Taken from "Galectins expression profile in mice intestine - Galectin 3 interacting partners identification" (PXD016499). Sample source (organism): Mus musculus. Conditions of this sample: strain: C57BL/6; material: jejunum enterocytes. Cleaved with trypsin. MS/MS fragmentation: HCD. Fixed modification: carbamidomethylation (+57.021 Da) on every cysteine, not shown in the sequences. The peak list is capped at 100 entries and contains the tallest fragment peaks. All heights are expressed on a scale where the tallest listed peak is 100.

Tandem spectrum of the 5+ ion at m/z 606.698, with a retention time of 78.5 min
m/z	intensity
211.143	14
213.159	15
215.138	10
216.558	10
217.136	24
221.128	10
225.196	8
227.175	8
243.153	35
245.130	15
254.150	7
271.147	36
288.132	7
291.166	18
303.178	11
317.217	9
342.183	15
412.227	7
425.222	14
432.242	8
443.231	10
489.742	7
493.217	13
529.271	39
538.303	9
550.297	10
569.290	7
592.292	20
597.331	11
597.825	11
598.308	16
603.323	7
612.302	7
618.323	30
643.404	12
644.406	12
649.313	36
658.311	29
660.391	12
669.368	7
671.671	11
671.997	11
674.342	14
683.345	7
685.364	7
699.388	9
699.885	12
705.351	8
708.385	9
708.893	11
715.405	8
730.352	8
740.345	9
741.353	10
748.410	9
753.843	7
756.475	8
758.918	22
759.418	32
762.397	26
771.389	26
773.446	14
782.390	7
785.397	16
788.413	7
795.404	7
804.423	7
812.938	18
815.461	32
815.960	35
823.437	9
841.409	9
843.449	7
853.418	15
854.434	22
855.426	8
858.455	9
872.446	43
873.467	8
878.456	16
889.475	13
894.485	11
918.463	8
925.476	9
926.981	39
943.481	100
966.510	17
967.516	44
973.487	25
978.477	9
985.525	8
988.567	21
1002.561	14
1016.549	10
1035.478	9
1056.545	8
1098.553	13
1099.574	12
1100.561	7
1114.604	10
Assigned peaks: 288.132 is b3-H2O, 291.166 is y3, 592.292 is y6, 618.323 is y17^3, 649.313 is y7, 671.671 is y18^3, 705.351 is y19^3, 730.352 is b7, 748.410 is y14^2, 762.397 is y8, 804.423 is y15-NH3^2, 812.938 is y15^2, 858.455 is y9-NH3, 878.456 is y16^2, 918.463 is y17-NH3^2, 926.981 is y17^2
Rank 1: GTFVHSTWTCPMEVLRDHLLGVSDSGK (confidence 0.90)
PTMs: only the fixed ones
Elemental formula: C132H205N37O41S2
Precursor neutral mass: 3028.454 Da
Order not shown by the fragments: G1-T7, V14-L19, V22-D24, S25-K27